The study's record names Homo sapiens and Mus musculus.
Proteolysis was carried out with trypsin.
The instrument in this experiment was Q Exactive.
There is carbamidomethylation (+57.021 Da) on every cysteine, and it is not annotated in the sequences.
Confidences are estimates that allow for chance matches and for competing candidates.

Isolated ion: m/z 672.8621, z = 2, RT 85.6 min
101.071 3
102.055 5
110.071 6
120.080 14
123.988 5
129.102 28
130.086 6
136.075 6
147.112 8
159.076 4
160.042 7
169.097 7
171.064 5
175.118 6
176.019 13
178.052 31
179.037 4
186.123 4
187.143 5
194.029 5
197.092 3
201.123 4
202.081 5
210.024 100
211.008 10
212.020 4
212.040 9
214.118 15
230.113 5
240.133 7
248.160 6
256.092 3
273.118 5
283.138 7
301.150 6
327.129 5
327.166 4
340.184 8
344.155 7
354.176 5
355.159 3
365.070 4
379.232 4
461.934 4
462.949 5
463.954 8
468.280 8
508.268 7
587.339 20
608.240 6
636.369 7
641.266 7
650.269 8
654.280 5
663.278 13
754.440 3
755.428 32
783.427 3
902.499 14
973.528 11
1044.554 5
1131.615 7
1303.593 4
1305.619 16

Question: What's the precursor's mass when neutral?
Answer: Taking the proton mass 1.00728 off the m/z and then multiplying by 2 gives 1343.710 Da.

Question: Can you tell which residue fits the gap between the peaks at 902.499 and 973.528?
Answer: With a residue mass of 71.037, alanine (A) matches the gap of 71.029.

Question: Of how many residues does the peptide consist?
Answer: Peptide length = 13 residues.

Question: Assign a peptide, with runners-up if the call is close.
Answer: VNSAAFPAPIEKT 0.99

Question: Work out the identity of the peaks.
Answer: 755.428 -> y7+, 587.339 -> y5+, 214.118 -> b2+, 120.080 -> Imm-F, 902.499 -> y8+, 973.528 -> y9+, 468.280 -> PIEK internal, 340.184 -> PIE internal, 636.369 -> PAPIEK internal, 1131.615 -> y11+, 283.138 -> b3-H2O+, 344.155 -> NSAA internal, 301.150 -> b3+, 248.160 -> y2+, 230.113 -> SAA internal, 354.176 -> b4-H2O+, 273.118 -> NSA internal, 102.055 -> y1-H2O+, 186.123 -> a2+, 379.232 -> PAPI internal, 197.092 -> b2-NH3+, 355.159 -> b4-NH3+

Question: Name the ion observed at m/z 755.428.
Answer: mz=755.428; ion=y7+; description=the last 7 residues (PAPIEKT), charge 1+